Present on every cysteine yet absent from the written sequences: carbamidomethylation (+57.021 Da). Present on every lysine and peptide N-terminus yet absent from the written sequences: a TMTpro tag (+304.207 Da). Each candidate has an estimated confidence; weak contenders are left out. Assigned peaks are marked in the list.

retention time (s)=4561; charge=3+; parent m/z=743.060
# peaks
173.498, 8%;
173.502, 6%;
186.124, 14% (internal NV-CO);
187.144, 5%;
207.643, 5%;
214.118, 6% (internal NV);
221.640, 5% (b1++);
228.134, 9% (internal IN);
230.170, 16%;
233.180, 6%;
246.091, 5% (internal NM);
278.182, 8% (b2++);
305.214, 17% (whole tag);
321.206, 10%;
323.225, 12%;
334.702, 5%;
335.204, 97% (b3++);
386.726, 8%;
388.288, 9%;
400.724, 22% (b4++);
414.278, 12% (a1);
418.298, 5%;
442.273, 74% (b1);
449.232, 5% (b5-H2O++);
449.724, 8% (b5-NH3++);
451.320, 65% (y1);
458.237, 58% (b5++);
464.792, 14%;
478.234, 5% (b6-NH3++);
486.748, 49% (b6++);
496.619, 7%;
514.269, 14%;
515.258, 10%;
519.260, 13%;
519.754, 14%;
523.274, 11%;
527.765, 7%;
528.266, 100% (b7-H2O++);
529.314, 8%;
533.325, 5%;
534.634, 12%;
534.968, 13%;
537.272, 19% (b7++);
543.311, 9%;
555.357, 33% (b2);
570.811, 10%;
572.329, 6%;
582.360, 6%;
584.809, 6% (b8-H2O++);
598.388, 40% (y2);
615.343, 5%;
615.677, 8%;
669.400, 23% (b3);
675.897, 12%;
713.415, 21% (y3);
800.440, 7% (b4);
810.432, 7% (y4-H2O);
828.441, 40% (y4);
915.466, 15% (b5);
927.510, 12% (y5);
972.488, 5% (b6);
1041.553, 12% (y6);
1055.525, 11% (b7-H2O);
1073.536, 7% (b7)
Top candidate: HINMDGTINVDDFK
Confidence: near certain, 99%
Modified residues: only the fixed ones
Calculated mass: 2226.1600 Da
Share of listed intensity explained: 75%
Cleavages seen: 13 of 13
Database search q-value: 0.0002
Precursor neutral mass: 2226.158 Da
Residues the ladder does not order: none

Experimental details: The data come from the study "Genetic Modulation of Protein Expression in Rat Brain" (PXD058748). Taxonomy: Rattus norvegicus. Recorded for this sample: material: whole brain. Proteolytic enzyme: trypsin. Mass spectrometer Orbitrap Fusion, fragmentation HCD.